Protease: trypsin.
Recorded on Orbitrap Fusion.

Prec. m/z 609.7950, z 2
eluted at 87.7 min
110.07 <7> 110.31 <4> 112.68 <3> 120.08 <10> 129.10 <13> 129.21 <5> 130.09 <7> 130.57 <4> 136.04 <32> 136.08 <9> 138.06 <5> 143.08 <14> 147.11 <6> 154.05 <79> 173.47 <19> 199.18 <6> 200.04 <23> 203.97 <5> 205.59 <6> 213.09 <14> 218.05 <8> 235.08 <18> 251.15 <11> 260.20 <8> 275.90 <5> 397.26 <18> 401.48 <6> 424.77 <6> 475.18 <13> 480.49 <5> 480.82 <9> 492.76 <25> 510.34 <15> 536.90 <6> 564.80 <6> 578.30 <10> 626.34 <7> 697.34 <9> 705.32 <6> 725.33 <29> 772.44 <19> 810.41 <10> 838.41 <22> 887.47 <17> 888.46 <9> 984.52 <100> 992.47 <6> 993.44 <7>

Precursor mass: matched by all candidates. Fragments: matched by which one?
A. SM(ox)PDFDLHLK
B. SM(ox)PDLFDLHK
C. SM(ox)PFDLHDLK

Candidate A, SM(ox)PDFDLHLK.

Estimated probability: 0.99
Fragment ions: Imm-H 110.07 | Imm-F 120.08 | y_1-H2O 129.10 | y_1-NH3 130.09 | y_1 147.11 | b_2 235.08 | y_2 260.20 | y_3 397.26 | internal PDFD 475.18 | y_8²⁺ 492.76 | y_4 510.34 | internal PDFDLH 725.33 | y_6 772.44 | y_7 887.47 | y_8 984.52